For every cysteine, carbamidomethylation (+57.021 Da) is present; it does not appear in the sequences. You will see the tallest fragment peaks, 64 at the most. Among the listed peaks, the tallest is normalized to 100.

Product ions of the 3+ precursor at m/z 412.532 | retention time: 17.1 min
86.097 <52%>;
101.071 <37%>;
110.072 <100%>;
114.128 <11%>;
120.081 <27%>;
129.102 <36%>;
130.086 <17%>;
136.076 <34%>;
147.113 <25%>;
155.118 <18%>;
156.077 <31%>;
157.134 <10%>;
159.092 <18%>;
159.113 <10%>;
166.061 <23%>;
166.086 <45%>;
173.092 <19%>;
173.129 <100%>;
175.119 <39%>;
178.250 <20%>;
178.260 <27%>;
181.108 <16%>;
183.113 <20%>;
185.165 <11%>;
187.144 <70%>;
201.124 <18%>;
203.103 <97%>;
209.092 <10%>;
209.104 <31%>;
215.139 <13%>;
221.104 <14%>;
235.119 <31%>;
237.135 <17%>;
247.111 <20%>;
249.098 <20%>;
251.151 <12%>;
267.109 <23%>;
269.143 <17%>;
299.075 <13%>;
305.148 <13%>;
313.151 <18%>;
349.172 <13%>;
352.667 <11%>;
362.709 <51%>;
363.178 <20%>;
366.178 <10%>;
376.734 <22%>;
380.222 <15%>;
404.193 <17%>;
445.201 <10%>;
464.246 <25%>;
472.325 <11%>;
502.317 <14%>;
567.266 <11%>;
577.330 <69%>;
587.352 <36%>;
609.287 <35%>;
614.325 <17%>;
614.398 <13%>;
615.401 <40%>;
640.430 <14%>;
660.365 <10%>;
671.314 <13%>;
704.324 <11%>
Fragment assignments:
mz,ion
203.103,y2 +PS
201.124,b2 +TV
671.314,b6
313.151,y3-H2O
445.201,y8-NH3^2
183.113,b2-H2O
173.129,a2
363.178,int PHQ
366.178,int VEH
101.071,immonium Q
110.072,immonium H
120.081,immonium F
Call: TVEHGFPHQPS
Est. probability: 40%
Runners-up: n/a

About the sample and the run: The sample originates from Homo sapiens. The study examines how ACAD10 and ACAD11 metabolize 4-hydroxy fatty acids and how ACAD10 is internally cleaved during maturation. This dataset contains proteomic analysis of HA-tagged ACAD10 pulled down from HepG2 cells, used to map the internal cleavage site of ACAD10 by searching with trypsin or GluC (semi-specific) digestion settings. Sample details: material: cell lysate affinity pull-down; extract: anti-HA pull-down. Digestion: trypsin. The instrument in this experiment was Orbitrap Fusion Lumos; ions were fragmented by HCD.